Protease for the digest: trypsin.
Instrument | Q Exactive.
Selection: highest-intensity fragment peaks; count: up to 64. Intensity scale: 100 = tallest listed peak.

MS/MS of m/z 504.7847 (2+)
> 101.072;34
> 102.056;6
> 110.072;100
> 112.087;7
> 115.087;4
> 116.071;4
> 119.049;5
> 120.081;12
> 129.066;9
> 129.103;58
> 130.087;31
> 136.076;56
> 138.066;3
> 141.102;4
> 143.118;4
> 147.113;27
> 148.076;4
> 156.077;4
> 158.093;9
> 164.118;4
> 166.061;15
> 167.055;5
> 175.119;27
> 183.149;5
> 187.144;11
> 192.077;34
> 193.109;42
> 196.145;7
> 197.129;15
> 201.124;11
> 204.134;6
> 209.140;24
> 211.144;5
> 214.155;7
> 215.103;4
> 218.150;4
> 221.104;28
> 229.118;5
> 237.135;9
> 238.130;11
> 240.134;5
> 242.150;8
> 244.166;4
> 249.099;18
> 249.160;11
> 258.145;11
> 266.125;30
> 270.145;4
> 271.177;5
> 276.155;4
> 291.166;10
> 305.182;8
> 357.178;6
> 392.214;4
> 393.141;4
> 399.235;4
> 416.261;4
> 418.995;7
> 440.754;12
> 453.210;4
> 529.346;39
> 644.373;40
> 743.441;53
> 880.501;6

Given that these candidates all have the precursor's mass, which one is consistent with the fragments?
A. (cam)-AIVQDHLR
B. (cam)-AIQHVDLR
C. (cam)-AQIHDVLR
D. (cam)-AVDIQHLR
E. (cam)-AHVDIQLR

Pick E, (cam)-AHVDIQLR. The number of matched b and y ions is 5 for A, 5 for B, 4 for C, 4 for D and 9 for E.

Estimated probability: 85%
Assigned peaks: y1 = 175.119, y3 = 416.261, y4 = 529.346, y5 = 644.373, y6 = 743.441, y7 = 880.501, y7++ = 440.754, b1 = 129.066, b2 = 266.125, y1-NH3 = 158.093, y2-NH3 = 271.177, y3-NH3 = 399.235, a1 = 101.072, a2 = 238.130, int DIQ = 357.178, H immonium = 110.072, R-NH3 immonium = 112.087